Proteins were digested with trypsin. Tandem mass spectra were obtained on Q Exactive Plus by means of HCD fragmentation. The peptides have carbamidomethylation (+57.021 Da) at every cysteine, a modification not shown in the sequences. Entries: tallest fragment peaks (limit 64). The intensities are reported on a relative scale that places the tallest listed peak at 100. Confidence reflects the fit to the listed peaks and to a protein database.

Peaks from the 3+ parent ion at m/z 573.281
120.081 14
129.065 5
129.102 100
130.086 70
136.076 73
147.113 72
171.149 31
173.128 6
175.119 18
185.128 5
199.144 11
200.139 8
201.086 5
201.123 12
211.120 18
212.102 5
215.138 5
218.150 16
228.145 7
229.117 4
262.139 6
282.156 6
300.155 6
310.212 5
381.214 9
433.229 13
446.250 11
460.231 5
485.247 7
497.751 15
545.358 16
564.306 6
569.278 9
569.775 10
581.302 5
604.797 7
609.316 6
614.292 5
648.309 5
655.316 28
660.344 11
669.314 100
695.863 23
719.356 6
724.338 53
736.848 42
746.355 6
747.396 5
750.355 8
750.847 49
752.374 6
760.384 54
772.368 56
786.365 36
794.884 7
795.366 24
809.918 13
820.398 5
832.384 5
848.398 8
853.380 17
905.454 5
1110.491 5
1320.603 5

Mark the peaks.
y1+ (147.113) | y2+ (218.150) | y3+ (381.214) | y7++ (433.229) | y8++ (497.751) | b2+ (228.145) | b4+ (446.250) | b5+ (609.316) | b6+ (724.338) | b7+ (853.380) | b9++ (569.278) | b10++ (604.797) | b11++ (669.314) | b12++ (750.847) | b13++ (786.365) | y1-H2O+ (129.102) | y1-NH3+ (130.086) | y2-H2O+ (200.139) | y2-NH3+ (201.123) | y12-H2O++ (736.848) | b2-NH3+ (211.120) | b3-NH3+ (282.156) | b11-NH3+ (1320.603) | internal AE (201.086) | internal EQRA (485.247) | imm(F) (120.081) | imm(Y) (136.076) | b9++ 13C (569.775)

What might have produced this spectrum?
ARAFYDEQRAEYAK
Match confidence: 0.99
Next best: none

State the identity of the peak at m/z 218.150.
For m/z 218.150, the assignment is y2+: the last 2 residues (AK), charge 1+.

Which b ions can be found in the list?
b2, b4, b5, b6, b7, b9, b10, b11, b12 and b13.

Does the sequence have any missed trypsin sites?
2: after R2 and R9.